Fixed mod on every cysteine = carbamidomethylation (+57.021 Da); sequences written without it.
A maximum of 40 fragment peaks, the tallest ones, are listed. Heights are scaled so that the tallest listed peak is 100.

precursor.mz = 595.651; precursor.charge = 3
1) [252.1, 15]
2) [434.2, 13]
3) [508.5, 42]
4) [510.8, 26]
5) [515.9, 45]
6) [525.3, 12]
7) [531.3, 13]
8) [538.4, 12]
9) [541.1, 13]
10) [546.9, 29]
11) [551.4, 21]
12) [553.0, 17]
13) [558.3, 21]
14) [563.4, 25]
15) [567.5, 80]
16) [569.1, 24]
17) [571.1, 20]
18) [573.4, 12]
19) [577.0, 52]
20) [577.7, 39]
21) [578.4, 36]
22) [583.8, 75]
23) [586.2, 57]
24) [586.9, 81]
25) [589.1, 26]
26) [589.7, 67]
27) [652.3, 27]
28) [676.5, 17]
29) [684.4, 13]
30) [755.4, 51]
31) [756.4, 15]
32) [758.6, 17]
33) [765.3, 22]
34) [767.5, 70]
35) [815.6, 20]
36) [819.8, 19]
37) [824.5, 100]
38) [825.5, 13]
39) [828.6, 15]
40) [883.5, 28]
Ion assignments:
434.2 → y4+
571.1 → y5+ +H
684.4 → y6+ +I
755.4 → y7+ +A
883.5 → y8+ +K
510.8 → y9++ +H
567.5 → y10++ +I
767.5 → y14++
824.5 → y15++ +N
252.1 → b2+ +HN
652.3 → b6+
765.3 → b7+ +I
515.9 → b9++ +HK
551.4 → b10++ +A
676.5 → b12++ +IH
819.8 → b15++ +TGE
558.3 → y10-H2O++
815.6 → y15-H2O++
589.7 → precursor-H2O+++
756.4 → y7+ iso1
Candidates: {"HNSALEIHKAIHTGEK": 0.99}
Modifications: none
Formula: C77H125N25O24
Calculated monoisotopic mass: 1783.9329 Da
Matched intensity: 53%
Cleavages seen: 10 of 15
Order not fixed by the main ion series: S3-E6, T13-E15

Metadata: Experimental condition: run type: standard; material: synthetic tryptic peptide pool. Setup: Orbitrap Fusion ETD, CID. Fragment tolerance: 0.5 m/z. Material: synthetic peptides.